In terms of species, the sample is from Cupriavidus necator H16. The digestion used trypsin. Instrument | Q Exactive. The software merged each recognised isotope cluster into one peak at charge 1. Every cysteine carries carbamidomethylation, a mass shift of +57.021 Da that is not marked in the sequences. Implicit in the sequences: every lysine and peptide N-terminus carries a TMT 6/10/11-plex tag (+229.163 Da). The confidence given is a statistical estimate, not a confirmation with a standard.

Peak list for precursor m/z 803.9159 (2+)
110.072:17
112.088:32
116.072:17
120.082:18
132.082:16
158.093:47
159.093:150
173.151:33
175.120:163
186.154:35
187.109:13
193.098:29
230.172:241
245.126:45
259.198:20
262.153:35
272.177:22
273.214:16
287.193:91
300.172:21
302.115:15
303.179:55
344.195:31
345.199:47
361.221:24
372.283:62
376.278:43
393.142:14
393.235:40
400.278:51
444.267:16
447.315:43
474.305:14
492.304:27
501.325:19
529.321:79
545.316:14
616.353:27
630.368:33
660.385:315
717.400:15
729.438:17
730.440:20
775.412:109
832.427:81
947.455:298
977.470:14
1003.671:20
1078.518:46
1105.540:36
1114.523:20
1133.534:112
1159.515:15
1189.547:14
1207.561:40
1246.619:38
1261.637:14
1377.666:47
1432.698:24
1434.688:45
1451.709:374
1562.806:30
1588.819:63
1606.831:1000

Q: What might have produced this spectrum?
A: GIETSDDWIVSR
Match confidence: 99%

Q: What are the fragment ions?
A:
- 175.120: y1+
- 262.153: y2+
- 361.221: y3+
- 474.305: y4+
- 660.385: y5+
- 775.412: y6+
- 977.470: y8+
- 1078.518: y9+
- 1207.561: y10+
- 287.193: b1+
- 400.278: b2+
- 529.321: b3+
- 630.368: b4+
- 717.400: b5+
- 832.427: b6+
- 947.455: b7+
- 1133.534: b8+
- 1246.619: b9+
- 158.093: y1-NH3+
- 245.126: y2-NH3+
- 344.195: y3-NH3+
- 1189.547: y10-H2O+
- 259.198: a1+
- 372.283: a2+
- 501.325: a3+
- 1105.540: a8+
- 1606.831: precursor+
- 187.109: int(VS)
- 272.177: int(WI-CO)
- 300.172: int(WI)
- 302.115: int(DW)
- 112.088: imm. R-NH3
- 159.093: imm. W
- 230.172: intact tag

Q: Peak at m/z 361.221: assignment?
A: Peak m/z 361.221 -> y3+: the last 3 residues (VSR), charge 1+.

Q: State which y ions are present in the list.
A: y1, y2, y3, y4, y5, y6, y8, y9 and y10.